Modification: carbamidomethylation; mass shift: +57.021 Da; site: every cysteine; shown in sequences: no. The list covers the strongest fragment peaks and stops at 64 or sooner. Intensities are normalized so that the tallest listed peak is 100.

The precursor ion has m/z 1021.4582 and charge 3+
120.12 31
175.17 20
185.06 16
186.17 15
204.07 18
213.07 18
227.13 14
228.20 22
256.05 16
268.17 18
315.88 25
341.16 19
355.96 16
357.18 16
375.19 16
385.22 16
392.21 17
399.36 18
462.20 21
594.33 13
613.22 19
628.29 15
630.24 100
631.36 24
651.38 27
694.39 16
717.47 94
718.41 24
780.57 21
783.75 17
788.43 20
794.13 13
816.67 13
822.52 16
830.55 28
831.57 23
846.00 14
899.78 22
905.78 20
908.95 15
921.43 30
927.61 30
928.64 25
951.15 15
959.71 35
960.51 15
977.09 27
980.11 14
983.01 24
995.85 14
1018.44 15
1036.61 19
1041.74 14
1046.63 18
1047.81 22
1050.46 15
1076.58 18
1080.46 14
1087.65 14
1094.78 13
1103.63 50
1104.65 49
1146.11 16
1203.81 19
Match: unassigned
Observed mass: 3061.353 Da

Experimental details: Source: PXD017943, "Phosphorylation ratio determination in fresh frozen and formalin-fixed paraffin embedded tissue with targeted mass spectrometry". The sample under study is from Homo sapiens. The mass spectrometer was Orbitrap Fusion Lumos. Fragment m/z values are accurate only to about 0.5.